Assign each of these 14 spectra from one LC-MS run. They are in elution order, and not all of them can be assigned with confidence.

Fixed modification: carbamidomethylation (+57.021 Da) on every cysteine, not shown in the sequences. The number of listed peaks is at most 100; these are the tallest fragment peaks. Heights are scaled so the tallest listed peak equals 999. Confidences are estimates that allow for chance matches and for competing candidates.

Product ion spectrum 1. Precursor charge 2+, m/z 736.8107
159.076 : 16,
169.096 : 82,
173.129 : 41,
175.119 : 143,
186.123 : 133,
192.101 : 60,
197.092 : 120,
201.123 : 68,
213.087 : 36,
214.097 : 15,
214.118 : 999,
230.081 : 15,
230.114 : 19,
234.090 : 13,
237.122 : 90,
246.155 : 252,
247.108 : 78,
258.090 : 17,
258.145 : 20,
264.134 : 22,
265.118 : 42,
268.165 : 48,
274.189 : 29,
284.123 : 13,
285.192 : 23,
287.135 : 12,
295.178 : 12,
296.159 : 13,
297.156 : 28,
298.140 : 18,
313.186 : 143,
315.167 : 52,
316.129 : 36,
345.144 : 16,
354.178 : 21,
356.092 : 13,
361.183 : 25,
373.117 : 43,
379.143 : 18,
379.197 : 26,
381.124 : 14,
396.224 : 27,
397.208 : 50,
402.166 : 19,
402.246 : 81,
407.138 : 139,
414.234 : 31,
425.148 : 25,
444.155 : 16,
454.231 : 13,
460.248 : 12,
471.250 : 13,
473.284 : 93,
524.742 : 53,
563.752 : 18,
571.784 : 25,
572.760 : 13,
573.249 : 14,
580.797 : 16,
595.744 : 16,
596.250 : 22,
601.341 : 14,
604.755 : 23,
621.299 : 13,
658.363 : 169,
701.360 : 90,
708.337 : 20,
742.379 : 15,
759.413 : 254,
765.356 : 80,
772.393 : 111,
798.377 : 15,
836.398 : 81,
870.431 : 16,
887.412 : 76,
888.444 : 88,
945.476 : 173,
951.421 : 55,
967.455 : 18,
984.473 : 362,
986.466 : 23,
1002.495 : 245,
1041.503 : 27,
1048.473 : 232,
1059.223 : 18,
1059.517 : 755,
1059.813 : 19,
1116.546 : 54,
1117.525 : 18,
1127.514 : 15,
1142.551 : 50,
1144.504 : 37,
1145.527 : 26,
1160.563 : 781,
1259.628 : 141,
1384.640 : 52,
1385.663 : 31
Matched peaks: 175.119 (y1), 246.155 (y2), 361.183 (y3), 460.248 (y4), 708.337 (y6), 765.356 (y7), 836.398 (y8), 951.421 (y9), 1048.473 (y10), 524.742 (y10 2+), 604.755 (y11 2+), 265.118 (b2), 425.148 (b3), 701.360 (y7-CH4SO), 772.393 (y8-CH4SO), 984.473 (y10-CH4SO), 1144.504 (y11-CH4SO), 572.760 (y11-CH4SO 2+), 595.744 (y11-H2O 2+), 247.108 (b2-H2O), 407.138 (b3-H2O), 237.122 (a2), 596.250 (y11-H2O 2+ 13C)
Peptide: YTCPDAGTM[+15.9949]VDAR (prob. 0.99)
Calculated monoisotopic mass: 1471.6072 Da
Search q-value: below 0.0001
Likely also present: VNVTGGGETGQAGAVR (2+, m/z 736.88): 214.118 (b2), 274.189 (y2), 313.186 (b3), 402.246 (y4), 414.234 (b4), 473.284 (y5), 601.341 (y6), 658.363 (y7), 759.413 (y8), 945.476 (y10), 1002.495 (y11), 1059.517 (y12), 1160.563 (y13), 1259.628 (y14)

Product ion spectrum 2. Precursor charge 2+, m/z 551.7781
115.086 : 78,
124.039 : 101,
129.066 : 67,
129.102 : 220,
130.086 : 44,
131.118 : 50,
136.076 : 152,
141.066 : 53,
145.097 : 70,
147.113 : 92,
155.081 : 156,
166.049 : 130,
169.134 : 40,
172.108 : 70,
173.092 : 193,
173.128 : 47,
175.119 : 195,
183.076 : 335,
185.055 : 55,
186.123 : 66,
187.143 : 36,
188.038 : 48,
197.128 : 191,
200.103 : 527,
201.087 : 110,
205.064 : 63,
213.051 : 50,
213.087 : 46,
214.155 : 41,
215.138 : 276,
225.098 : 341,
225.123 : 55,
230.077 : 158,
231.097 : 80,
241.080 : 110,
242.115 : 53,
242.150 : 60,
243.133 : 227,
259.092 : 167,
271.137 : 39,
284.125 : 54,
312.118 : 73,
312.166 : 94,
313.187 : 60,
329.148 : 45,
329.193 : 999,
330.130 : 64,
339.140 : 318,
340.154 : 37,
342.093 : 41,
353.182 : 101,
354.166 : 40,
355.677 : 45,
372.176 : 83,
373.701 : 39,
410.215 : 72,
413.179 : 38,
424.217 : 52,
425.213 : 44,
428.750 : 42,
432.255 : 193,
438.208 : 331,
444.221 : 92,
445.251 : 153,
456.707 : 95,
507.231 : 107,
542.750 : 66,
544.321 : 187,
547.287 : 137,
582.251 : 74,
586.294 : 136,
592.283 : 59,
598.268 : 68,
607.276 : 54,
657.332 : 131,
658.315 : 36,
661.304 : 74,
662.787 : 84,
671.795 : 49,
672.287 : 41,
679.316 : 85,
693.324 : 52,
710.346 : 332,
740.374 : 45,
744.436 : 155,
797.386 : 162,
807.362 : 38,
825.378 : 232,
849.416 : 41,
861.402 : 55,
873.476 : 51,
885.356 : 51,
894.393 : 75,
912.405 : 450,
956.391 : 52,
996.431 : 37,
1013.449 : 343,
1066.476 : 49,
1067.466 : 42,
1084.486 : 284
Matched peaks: 175.119 (y1), 445.251 (y4), 544.321 (y5), 744.436 (y7), 873.476 (y8), 230.077 (b2), 213.051 (b2-NH3), 342.093 (b3-NH3)
Peptide: DNESLVAQAR (prob. 0.90)
Calculated monoisotopic mass: 1101.5415 Da
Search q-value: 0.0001

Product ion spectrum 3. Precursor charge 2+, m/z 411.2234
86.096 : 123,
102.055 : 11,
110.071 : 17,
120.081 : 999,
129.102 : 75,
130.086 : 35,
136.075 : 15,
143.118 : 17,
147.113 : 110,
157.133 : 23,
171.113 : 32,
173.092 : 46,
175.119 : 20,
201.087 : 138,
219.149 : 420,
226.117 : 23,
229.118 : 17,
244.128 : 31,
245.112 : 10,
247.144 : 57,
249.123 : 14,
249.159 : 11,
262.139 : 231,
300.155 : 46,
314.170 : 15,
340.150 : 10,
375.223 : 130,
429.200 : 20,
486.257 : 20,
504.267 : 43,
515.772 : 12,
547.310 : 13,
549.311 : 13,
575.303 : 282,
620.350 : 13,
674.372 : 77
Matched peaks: 147.113 (y1), 262.139 (y2), 375.223 (y3), 504.267 (y4), 575.303 (y5), 674.372 (y6), 247.144 (b2), 129.102 (y1-H2O), 130.086 (y1-NH3), 244.128 (y2-H2O), 245.112 (y2-NH3), 486.257 (y4-H2O), 219.149 (a2), 143.118 (internal VA-CO), 171.113 (internal VA), 173.092 (internal AE-CO), 201.087 (internal AE), 229.118 (internal ID), 300.155 (internal VAE), 314.170 (internal AEI), 429.200 (internal AEID), 86.096 (imm(L/I)), 102.055 (imm(E)), 120.081 (imm(F))
Peptide: FVAEIDK (prob. 0.99)
Calculated monoisotopic mass: 820.4331 Da
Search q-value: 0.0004

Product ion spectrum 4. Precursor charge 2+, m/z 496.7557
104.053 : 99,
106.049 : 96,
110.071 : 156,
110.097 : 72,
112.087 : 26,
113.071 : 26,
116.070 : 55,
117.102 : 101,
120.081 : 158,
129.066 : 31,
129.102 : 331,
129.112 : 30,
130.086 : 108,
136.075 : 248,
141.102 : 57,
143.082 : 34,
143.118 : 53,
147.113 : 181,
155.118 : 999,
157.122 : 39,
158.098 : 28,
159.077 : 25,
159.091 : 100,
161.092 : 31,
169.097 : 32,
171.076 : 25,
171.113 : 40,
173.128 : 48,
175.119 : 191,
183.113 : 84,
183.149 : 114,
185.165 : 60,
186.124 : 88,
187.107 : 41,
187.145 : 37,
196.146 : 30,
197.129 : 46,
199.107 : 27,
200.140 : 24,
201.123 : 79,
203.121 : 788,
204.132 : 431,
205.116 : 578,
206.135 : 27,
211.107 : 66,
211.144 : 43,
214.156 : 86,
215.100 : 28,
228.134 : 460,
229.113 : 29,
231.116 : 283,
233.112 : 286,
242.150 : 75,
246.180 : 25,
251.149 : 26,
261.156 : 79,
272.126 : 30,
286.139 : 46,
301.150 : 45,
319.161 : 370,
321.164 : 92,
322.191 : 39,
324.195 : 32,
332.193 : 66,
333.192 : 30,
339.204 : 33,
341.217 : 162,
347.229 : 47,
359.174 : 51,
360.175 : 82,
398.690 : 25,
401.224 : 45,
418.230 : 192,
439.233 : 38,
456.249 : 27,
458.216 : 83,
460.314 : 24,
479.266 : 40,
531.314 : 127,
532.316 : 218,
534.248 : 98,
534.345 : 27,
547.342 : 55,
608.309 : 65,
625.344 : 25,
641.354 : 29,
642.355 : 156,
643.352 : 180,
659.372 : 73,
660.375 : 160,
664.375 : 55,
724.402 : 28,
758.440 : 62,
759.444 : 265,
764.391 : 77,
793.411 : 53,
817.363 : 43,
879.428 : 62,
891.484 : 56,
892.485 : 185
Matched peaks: 147.113 (y1), 204.132 (y2), 261.156 (y3), 332.193 (y4), 479.266 (y5), 608.309 (y6), 764.391 (y8), 879.428 (y9), 286.139 (b3), 129.102 (y1-H2O), 130.086 (y1-NH3), 186.124 (y2-H2O), 187.107 (y2-NH3), 211.107 (b2-H2O), 201.123 (a2), 120.081 (imm(F))
Peptide: IDGVEFAGGK (prob. 0.90)
Calculated monoisotopic mass: 991.4975 Da
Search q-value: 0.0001

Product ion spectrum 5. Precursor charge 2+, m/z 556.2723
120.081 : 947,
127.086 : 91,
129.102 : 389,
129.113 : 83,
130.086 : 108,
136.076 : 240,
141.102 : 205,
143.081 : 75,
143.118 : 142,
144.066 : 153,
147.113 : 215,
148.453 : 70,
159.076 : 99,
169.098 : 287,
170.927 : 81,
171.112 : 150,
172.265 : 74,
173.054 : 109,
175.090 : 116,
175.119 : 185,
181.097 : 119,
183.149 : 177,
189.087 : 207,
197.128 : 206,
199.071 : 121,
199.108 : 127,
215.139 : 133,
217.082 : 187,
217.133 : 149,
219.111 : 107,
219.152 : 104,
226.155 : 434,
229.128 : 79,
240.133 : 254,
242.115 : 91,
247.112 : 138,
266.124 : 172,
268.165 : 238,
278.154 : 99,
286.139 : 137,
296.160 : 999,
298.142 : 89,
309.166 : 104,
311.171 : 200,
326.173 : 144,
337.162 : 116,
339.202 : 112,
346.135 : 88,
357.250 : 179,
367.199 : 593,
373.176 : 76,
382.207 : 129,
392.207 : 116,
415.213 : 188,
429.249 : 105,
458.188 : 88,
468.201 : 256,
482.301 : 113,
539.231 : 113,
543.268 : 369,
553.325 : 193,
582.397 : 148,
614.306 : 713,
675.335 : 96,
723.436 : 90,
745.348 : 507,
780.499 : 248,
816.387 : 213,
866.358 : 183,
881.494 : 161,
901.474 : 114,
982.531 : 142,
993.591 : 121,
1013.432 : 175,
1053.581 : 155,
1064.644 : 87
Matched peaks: 147.113 (y1), 278.154 (y2), 415.213 (y3), 543.268 (y5), 614.306 (y6), 745.348 (y7), 373.176 (y7 2+), 816.387 (y8), 296.160 (b3), 367.199 (b4), 129.102 (y1-H2O), 130.086 (y1-NH3), 197.128 (a2), 268.165 (a3), 339.202 (a4), 266.124 (internal GAH), 337.162 (internal AGAH)
Peptide: [-17.0265]-QLAAMAGAHMK (prob. 0.99)
Calculated monoisotopic mass: 1110.5314 Da
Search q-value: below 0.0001

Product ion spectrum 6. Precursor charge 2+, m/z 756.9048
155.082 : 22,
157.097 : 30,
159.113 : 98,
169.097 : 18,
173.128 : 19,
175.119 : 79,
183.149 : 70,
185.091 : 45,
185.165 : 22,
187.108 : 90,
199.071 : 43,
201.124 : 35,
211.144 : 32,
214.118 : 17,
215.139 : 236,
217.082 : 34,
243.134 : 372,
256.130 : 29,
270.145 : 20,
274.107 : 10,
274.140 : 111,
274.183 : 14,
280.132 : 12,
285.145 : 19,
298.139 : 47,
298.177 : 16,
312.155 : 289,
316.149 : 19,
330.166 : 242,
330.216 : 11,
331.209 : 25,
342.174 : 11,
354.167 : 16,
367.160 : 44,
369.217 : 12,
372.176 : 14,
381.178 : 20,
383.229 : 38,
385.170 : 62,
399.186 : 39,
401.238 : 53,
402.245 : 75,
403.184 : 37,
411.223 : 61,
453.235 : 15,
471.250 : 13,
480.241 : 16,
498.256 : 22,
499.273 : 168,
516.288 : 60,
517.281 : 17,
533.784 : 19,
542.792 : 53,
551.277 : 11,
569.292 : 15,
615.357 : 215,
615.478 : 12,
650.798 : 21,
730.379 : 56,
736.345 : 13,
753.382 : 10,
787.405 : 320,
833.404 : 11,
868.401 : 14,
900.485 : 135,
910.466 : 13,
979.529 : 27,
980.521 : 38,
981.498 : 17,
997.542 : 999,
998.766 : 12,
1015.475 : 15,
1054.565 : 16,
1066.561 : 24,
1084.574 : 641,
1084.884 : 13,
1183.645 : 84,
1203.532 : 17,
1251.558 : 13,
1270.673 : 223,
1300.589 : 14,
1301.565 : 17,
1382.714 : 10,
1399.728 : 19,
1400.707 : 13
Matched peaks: 175.119 (y1), 331.209 (y3), 402.245 (y4), 516.288 (y5), 615.357 (y6), 730.379 (y7), 787.405 (y8), 900.485 (y9), 997.542 (y10), 499.273 (y10 2+), 1084.574 (y11), 542.792 (y11 2+), 1183.645 (y12), 1270.673 (y13), 1399.728 (y14), 243.134 (b2), 330.166 (b3), 980.521 (y10-NH3), 1066.561 (y11-H2O), 533.784 (y11-H2O 2+), 312.155 (b3-H2O), 411.223 (b4-H2O), 498.256 (b5-H2O), 215.139 (a2), 157.097 (internal GV), 159.113 (internal SV-CO), 169.097 (internal SV-H2O), 183.149 (internal PL-CO), 185.091 (internal SP), 187.108 (internal SV), 199.071 (internal ES-H2O), 211.144 (internal PL), 217.082 (internal ES), 256.130 (internal SVS-H2O), 274.140 (internal SVS), 298.139 (internal ESV-H2O), 298.177 (internal SPL), 316.149 (internal ESV), 342.174 (internal VNAG), 403.184 (internal ESVS)
Peptide: IESVSPLGDVNAGVR (prob. 0.99)
Calculated monoisotopic mass: 1511.7944 Da
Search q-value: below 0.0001
Likely also present: VNPGMFDSEAYGVK (2+, m/z 757.35): 214.118 (b2), 753.382 (y7), 868.401 (y8), 1015.475 (y9), 1203.532 (y11), 1300.589 (y12)

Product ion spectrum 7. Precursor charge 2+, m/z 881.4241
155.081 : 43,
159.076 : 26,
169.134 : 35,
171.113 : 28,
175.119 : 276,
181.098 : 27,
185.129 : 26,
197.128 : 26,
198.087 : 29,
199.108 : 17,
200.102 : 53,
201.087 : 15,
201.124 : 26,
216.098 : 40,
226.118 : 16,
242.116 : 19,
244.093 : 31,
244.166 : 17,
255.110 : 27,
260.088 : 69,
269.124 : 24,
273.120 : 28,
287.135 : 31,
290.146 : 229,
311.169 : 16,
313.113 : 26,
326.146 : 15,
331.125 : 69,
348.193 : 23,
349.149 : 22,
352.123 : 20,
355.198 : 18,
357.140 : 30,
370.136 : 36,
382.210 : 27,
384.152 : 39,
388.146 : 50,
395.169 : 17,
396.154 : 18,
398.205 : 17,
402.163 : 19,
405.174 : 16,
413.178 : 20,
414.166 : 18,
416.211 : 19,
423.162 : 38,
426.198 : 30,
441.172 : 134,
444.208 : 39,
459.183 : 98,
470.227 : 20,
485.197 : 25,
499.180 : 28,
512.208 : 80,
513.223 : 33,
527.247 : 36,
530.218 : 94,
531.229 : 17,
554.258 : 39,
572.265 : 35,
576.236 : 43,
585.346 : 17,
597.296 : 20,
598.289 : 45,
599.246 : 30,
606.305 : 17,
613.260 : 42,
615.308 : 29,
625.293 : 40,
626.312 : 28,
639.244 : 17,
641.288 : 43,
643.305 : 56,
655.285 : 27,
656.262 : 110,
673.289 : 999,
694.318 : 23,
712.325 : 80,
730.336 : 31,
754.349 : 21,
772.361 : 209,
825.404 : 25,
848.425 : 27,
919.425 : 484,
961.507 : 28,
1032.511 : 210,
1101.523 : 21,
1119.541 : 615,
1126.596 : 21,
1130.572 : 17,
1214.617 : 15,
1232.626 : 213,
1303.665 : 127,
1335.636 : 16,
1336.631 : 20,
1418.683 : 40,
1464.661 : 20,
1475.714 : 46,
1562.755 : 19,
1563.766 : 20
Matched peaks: 175.119 (y1), 290.146 (y2), 405.174 (y3), 576.236 (y5), 673.289 (y6), 772.361 (y7), 919.425 (y8), 1032.511 (y9), 1119.541 (y10), 1232.626 (y11), 1303.665 (y12), 1418.683 (y13), 1475.714 (y14), 1562.755 (y15), 200.102 (b3), 287.135 (b4), 459.183 (b6), 530.218 (b7), 643.305 (b8), 730.336 (b9), 273.120 (y2-NH3), 388.146 (y3-NH3), 655.285 (y6-H2O), 656.262 (y6-NH3), 754.349 (y7-H2O), 1101.523 (y10-H2O), 1214.617 (y11-H2O), 269.124 (b4-H2O), 326.146 (b5-H2O), 441.172 (b6-H2O), 512.208 (b7-H2O), 625.293 (b8-H2O), 712.325 (b9-H2O), 825.404 (b10-H2O), 615.308 (a8), 155.081 (internal PG), 159.076 (internal AS), 169.134 (internal VP-CO), 185.129 (internal AL), 197.128 (internal VP), 198.087 (internal GAS-H2O), 201.124 (internal LS), 216.098 (internal GAS), 244.093 (internal GDA), 260.088 (internal SGD), 331.125 (internal ASGD), 348.193 (internal SIF), 384.152 (internal PGND), 499.180 (internal PGNDD), 1563.766 (y15 13C)
Peptide: AGASGDALSIFVPGNDDR (prob. 0.99)
Calculated monoisotopic mass: 1760.8329 Da
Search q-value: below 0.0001

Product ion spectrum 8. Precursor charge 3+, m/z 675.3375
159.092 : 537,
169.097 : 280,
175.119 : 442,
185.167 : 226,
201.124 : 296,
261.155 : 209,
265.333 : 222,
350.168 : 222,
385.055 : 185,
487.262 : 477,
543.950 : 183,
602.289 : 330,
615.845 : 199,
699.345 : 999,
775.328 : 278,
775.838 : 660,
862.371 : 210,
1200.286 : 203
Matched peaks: 175.119 (y1), 487.262 (y4), 602.289 (y5), 699.345 (y6), 185.167 (a2), 201.124 (internal SL)
Peptide: VLDSLSTLAFDYPDTPNR (prob. 0.60)

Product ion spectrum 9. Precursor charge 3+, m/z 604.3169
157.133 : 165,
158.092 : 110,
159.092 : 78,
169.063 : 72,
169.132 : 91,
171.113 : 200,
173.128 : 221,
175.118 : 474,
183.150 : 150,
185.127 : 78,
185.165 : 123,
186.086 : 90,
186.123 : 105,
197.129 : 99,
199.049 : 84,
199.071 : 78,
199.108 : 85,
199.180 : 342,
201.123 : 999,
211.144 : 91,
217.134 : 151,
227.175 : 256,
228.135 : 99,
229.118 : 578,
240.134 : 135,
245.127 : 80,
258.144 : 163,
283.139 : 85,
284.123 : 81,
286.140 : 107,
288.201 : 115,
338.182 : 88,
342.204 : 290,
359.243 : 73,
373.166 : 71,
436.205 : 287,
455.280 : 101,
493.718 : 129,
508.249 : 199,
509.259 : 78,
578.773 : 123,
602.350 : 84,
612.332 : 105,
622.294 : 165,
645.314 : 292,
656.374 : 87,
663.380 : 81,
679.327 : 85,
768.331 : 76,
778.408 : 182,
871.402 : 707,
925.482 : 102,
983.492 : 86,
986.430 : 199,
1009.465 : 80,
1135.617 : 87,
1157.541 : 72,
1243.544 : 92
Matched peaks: 175.118 (y1), 508.249 (y4), 645.314 (y5), 871.402 (y7), 436.205 (y7 2+), 986.430 (y8), 493.718 (y8 2+), 578.773 (y10 2+), 622.294 (y11 2+), 229.118 (b2), 342.204 (b3), 455.280 (b4), 158.092 (y1-NH3), 201.123 (a2), 171.113 (internal GL), 199.180 (internal II-CO), 227.175 (internal II), 240.134 (internal LSG-H2O), 258.144 (internal LSG), 286.140 (internal GLD)
Peptide: DIILLSGLDPEHFADR (prob. 0.99)
Calculated monoisotopic mass: 1809.9261 Da
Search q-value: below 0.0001

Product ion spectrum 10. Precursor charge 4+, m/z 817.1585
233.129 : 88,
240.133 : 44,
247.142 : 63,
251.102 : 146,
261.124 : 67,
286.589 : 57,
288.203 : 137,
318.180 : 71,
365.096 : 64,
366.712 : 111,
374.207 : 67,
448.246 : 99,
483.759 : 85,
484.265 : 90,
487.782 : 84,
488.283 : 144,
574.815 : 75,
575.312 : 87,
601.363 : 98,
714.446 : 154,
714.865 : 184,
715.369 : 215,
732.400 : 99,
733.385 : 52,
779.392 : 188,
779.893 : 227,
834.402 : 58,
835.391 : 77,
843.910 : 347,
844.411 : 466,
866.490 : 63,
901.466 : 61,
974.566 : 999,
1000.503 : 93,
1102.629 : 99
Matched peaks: 288.203 (y2), 488.283 (y4), 601.363 (y5), 714.446 (y6), 974.566 (y8), 487.782 (y8 2+), 1102.629 (y10), 366.712 (b6 2+), 448.246 (b7 2+), 483.759 (b8 2+), 714.865 (b12 2+), 779.392 (b13 2+), 843.910 (b14 2+), 240.133 (b4-NH3 2+), 574.815 (b10-H2O 2+), 575.312 (b10-NH3 2+), 835.391 (b14-NH3 2+), 233.129 (internal PY-CO), 261.124 (internal PY), 365.096 (internal GCM[+15.9949]), 374.207 (internal PYL), 484.265 (b8 2+ 13C), 715.369 (b12 2+ 13C), 779.893 (b13 2+ 13C), 844.411 (b14 2+ 13C)
Peptide: LREPVHYALSFDEEIGCM[+15.9949]GAPYLLAELR (prob. 0.90)
Calculated monoisotopic mass: 3264.5948 Da
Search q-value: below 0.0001

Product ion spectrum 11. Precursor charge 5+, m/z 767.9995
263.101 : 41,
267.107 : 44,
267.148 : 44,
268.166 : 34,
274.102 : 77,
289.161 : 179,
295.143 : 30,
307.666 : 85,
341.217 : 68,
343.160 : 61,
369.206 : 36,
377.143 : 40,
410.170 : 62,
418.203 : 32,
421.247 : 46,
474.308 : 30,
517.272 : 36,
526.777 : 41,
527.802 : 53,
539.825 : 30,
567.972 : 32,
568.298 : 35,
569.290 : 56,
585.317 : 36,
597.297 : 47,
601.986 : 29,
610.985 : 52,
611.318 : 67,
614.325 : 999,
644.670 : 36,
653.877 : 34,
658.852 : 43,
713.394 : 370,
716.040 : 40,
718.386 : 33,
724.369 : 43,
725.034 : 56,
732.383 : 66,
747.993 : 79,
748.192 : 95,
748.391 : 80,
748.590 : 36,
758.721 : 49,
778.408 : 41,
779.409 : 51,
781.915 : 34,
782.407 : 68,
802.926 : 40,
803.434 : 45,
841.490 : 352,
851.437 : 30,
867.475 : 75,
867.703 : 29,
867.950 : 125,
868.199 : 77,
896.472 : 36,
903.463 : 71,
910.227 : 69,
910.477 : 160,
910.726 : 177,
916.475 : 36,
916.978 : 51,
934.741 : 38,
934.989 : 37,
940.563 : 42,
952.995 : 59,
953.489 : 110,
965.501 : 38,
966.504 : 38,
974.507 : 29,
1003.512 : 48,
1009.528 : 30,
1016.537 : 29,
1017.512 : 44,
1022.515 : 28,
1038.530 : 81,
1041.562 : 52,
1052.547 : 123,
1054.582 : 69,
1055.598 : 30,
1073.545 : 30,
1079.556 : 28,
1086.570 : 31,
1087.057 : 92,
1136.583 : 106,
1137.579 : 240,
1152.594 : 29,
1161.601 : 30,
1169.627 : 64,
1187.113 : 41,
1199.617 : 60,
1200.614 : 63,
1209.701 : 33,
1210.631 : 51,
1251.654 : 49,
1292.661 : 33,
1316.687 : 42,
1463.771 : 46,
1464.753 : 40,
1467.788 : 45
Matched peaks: 289.161 (y2), 418.203 (y3), 517.272 (y4), 614.325 (y5), 307.666 (y5 2+), 713.394 (y6), 841.490 (y7), 421.247 (y7 2+), 940.563 (y8), 527.802 (y9 2+), 1169.627 (y10), 585.317 (y10 2+), 1316.687 (y11), 658.852 (y11 2+), 1463.771 (y12), 732.383 (y12 2+), 781.915 (y13 2+), 903.463 (y15 2+), 952.995 (y16 2+), 1017.512 (y17 2+), 724.369 (y18 3+), 966.504 (b17 2+), 644.670 (b17 3+), 1137.579 (b20 2+), 758.721 (b20 3+), 1187.113 (b21 2+), 597.297 (y5-NH3), 1152.594 (y10-NH3), 1251.654 (b22-H2O 2+), 263.101 (internal FD), 267.107 (internal EH), 267.148 (internal FF-CO), 268.166 (internal PGI), 295.143 (internal FF), 343.160 (internal EVN), 377.143 (internal FDN), 410.170 (internal FFD), 953.489 (y16 2+ 13C)
Peptide: TPGITVRPIIMLDEEHEVNEVFFDNVKVPVENR (prob. 0.99)
Calculated monoisotopic mass: 3834.9615 Da
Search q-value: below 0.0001

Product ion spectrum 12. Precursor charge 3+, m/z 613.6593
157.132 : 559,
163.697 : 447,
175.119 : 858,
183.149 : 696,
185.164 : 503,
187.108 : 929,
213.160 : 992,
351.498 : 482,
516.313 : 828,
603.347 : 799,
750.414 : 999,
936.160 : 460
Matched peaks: 175.119 (y1), 603.347 (y5), 750.414 (y6), 213.160 (b2), 516.313 (b5), 185.164 (a2)
Peptide: VLVGFAGSTADAFSLLDR (prob. 0.90)
Calculated monoisotopic mass: 1837.9574 Da
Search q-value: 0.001

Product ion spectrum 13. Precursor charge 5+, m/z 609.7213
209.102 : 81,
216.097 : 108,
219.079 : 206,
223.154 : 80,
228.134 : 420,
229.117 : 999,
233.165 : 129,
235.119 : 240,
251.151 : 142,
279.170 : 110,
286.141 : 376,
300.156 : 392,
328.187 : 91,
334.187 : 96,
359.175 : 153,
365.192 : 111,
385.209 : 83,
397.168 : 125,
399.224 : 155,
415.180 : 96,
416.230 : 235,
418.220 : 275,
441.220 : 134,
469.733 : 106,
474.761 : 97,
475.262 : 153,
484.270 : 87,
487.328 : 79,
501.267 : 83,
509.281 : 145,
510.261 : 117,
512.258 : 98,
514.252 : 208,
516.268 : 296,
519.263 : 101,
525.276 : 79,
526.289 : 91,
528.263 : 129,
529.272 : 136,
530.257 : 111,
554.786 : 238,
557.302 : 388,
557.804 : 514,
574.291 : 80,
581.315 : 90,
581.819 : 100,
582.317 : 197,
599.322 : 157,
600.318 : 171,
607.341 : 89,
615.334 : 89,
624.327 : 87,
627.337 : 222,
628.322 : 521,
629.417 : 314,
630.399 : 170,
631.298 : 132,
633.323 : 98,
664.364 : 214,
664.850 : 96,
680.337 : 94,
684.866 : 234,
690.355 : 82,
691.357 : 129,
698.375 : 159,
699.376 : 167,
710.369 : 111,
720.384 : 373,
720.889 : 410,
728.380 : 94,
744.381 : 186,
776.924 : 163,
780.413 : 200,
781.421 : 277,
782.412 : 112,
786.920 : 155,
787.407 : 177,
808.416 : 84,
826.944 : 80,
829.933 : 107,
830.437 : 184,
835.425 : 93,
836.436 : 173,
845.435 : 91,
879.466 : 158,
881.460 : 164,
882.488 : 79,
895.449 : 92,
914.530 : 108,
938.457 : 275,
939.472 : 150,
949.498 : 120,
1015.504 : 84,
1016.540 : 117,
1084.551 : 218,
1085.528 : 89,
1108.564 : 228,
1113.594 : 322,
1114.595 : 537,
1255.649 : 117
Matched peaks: 516.268 (y4), 631.298 (y5), 744.381 (y6), 441.220 (y7 2+), 938.457 (y8), 469.733 (y8 2+), 1108.564 (y10), 554.786 (y10 2+), 1255.649 (y11), 628.322 (y11 2+), 684.866 (y12 2+), 720.384 (y13 2+), 776.924 (y14 2+), 229.117 (b2), 300.156 (b3), 627.337 (b6), 1015.504 (b10), 633.323 (b12 2+), 835.425 (b9-NH3), 418.220 (b9-NH3 2+), 829.933 (b16-H2O 2+), 830.437 (b16-NH3 2+), 228.134 (internal GLG), 286.141 (internal LDG), 365.192 (internal GLGH), 720.889 (y13 2+ 13C)
Peptide: DLAAQKPAGYYSQVLALFGLGHLDGHFR (prob. 0.99)
Calculated monoisotopic mass: 3043.5668 Da
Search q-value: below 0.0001

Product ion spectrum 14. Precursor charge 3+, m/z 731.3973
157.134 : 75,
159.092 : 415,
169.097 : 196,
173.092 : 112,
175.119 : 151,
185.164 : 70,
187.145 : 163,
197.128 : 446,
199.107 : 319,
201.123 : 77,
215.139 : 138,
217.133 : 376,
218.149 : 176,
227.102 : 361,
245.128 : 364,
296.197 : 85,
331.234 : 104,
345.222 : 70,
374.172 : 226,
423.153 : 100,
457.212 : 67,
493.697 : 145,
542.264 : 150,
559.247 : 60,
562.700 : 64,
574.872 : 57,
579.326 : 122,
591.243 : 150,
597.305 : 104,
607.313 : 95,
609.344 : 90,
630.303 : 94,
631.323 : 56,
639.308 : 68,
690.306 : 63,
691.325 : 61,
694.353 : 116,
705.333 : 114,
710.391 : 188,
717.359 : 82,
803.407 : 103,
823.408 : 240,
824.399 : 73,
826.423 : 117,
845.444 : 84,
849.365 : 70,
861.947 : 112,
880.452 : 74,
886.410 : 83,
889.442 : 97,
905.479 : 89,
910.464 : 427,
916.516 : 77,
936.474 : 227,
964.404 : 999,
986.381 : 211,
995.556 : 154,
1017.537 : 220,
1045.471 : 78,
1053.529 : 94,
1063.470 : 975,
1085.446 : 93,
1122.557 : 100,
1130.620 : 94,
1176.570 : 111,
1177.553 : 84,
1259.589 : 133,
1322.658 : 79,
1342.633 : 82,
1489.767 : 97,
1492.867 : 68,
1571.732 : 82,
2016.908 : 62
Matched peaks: 175.119 (y1), 345.222 (y3), 579.326 (y5), 694.353 (y6), 936.474 (y8), 1122.557 (y9), 215.139 (b2), 197.128 (b2-H2O), 187.145 (a2), 159.092 (imm(W))
Peptide: TLFQLAPVSLWLEDFSAVR (prob. 0.99)
Calculated monoisotopic mass: 2191.1677 Da
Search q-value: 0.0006

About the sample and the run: Sample organism: Cupriavidus metallidurans CH34. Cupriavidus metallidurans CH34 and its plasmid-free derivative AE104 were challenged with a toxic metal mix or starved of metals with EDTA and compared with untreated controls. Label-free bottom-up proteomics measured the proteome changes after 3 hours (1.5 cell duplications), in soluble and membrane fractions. Experimental condition: medium: Tris-buffered mineral salt medium with sodium gluconate. The protease here was trypsin. Acquisition: HCD on Orbitrap Exploris 480.